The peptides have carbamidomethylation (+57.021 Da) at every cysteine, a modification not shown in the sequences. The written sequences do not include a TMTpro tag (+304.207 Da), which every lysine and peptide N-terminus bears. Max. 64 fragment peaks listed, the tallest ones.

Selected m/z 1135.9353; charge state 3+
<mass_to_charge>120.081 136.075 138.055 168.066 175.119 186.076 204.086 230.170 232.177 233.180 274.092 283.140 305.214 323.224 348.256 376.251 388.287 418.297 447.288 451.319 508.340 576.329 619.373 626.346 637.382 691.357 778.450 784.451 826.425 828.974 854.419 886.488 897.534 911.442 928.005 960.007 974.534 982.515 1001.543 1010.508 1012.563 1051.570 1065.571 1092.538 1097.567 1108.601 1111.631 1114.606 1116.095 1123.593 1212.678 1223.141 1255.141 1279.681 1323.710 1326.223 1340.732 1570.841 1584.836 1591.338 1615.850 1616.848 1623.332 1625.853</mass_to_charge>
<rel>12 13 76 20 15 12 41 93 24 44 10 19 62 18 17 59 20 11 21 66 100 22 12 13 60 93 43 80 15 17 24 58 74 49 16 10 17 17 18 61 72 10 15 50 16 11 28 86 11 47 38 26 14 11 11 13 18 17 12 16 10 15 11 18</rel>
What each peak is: 451.319 (y1), 508.340 (y2), 637.382 (y3), 784.451 (y4), 897.534 (y5), 1012.563 (y6), 1111.631 (y7), 1212.678 (y8), 1340.732 (y9), 376.251 (b1), 447.288 (b2), 576.329 (b3), 691.357 (b4), 854.419 (b5), 911.442 (b6), 1010.508 (b7), 1123.593 (b8), 778.450 (b9²⁺), 828.974 (b10²⁺), 886.488 (b11²⁺), 960.007 (b12²⁺), 1097.567 (b14²⁺), 1255.141 (b17²⁺), 619.373 (y3-H2O), 1323.710 (y9-NH3), 1570.841 (y11-CH4SO), 348.256 (a1), 826.425 (a5), 982.515 (a7), 1114.606 (parent-CH4SO³⁺), 120.081 (imm F), 136.075 (imm Y), 305.214 (whole tag)
Assignment: AAEDYGVIKTDM[Oxidation]FQTVDLFEGK
Confidence: very high
Alternative assignments: none
Mass error: -4.5 ppm
Share of listed intensity explained: 66%
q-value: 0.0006
Protein: Transgelin (TAGLN, Q01995)
Residues: 100-121
Protein's organism: Homo sapiens

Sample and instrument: Source species: Homo sapiens. The protein sample was treated with trypsin for digestion. Instrument: Orbitrap Exploris 480; fragmentation: HCD.